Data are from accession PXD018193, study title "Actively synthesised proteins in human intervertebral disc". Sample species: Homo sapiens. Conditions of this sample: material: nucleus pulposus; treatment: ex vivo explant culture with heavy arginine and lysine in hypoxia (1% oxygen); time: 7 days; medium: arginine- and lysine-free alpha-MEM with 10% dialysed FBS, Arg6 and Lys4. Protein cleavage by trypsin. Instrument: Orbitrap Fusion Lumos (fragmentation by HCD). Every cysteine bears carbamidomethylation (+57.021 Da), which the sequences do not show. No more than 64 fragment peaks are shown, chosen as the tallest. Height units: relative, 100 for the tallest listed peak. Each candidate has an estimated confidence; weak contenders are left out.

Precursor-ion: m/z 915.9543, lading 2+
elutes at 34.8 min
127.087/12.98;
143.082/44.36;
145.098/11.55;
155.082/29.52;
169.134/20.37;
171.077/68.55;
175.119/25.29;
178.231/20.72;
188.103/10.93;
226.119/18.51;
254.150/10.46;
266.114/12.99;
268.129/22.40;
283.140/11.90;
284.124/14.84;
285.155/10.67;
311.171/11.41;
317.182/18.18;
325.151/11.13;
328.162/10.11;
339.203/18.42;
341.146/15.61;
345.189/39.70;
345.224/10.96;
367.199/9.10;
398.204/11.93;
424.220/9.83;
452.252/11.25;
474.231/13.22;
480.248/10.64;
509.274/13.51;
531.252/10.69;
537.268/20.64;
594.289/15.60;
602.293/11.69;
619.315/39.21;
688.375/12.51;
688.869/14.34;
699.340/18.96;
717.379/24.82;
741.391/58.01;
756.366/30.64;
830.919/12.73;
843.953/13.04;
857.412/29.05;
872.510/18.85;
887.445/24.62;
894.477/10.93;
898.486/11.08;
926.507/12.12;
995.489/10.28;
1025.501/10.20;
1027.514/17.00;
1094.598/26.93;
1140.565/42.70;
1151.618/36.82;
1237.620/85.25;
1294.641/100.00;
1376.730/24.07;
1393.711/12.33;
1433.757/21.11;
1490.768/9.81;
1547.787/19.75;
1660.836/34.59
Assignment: GP[Oxidation]P[Oxidation]GPVGPP[Oxidation]GLTGPAGEP[Oxidation]GR
Confidence in the match: 75%
Competing matches: something unlisted (25%)
Measured neutral mass: 1829.894 Da
Interpreted peaks: int. GP-28 (127.087); a2 (143.082); int. GP (155.082); b2 (171.077); y1 (175.119); int. GPA (226.119); int. GPV (254.150); b3-18 (266.114); int. P[Oxidation]GP (268.129); int. GPAG (283.140); b3 (284.124); int. GPVG (311.171); int. GPP[Oxidation]G (325.151); y3-17 (328.162); b4 (341.146); y3 (345.189); int. P[Oxidation]GPV (367.199); int. P[Oxidation]GPVG (424.220); y4 (474.231); int. P[Oxidation]P[Oxidation]GPV (480.248); a6 (509.274); y5 (531.252); b6 (537.268); b7 (594.289); y6 (602.293); y13(2+) (619.315); y7 (699.340); y8 (756.366); y18(2+) (830.919); y9 (857.412); y19(2+) (887.445); y11 (1027.514); y12 (1140.565); y13 (1237.620); y14 (1294.641); y15 (1393.711); y16 (1490.768); y17 (1547.787); y18 (1660.836)